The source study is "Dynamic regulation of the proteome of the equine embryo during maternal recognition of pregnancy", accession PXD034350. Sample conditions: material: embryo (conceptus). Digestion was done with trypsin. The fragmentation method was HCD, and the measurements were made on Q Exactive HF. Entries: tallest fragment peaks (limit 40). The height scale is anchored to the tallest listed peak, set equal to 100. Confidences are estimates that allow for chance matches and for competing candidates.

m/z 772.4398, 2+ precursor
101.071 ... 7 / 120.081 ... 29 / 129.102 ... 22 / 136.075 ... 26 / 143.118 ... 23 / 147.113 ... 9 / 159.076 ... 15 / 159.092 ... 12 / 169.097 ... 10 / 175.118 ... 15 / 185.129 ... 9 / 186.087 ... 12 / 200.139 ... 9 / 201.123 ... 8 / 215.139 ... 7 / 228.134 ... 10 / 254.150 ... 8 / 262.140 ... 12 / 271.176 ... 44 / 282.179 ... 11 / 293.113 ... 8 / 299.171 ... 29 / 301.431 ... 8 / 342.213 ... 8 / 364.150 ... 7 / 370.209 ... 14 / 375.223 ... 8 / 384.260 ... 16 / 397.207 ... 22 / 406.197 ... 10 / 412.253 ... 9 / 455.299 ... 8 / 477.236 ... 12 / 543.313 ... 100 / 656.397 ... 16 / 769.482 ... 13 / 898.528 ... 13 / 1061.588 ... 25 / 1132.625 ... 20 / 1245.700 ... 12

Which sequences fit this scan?
AGGILAYELLPALDK - 0.99

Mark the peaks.
y1 147.11 | y2 262.14 | y3 375.22 | y5 543.31 | y6 656.40 | y7 769.48 | y8 898.53 | y9 1061.59 | y10 1132.63 | y11 1245.70 | b3 186.09 | b4 299.17 | b5 412.25 | y1-H2O 129.10 | a2 101.07 | a4 271.18 | a5 384.26 | internal-PA 169.10 | internal-LA 185.13 | internal-GGI 228.13 | internal-LPA 282.18 | internal-YE 293.11 | internal-AYE 364.15 | internal-PALD 397.21 | internal-YEL 406.20 | internal-LAYE 477.24 | immonium Y 136.08